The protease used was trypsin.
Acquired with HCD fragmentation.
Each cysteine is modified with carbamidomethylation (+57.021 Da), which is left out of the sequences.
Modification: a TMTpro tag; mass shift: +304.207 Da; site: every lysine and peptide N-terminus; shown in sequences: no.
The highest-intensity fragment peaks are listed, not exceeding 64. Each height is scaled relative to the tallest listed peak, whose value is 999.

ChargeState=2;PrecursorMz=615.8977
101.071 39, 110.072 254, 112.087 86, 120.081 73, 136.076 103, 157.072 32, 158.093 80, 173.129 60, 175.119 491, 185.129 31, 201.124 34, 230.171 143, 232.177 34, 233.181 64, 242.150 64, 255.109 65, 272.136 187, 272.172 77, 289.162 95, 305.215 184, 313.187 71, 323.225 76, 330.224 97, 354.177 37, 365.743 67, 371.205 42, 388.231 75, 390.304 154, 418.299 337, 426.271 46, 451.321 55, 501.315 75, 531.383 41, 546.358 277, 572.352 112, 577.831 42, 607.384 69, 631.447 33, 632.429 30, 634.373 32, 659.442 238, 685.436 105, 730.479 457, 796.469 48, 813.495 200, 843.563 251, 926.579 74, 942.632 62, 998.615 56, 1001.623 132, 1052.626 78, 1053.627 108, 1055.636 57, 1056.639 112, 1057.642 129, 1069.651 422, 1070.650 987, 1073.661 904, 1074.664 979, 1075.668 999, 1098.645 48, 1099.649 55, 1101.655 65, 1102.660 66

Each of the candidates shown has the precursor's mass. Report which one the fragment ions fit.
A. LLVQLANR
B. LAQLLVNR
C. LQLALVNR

Chosen: C (LQLALVNR). The b and y ion matches total 6 for A, 9 for B and 13 for C.

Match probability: 99%
Annotated peaks: 101.071 imm(Q), 112.087 imm(R-NH3), 158.093 y1-NH3, 175.119 y1, 272.136 y2-NH3, 289.162 y2, 305.215 cleaved tag, 313.187 internal QLA, 371.205 y3-NH3, 388.231 y3, 390.304 a1, 418.299 b1, 426.271 internal QLAL, 501.315 y4, 546.358 b2, 572.352 y5, 607.384 p-NH3^2+, 631.447 a3, 659.442 b3, 685.436 y6, 730.479 b4, 796.469 y7-NH3, 813.495 y7, 843.563 b5, 942.632 b6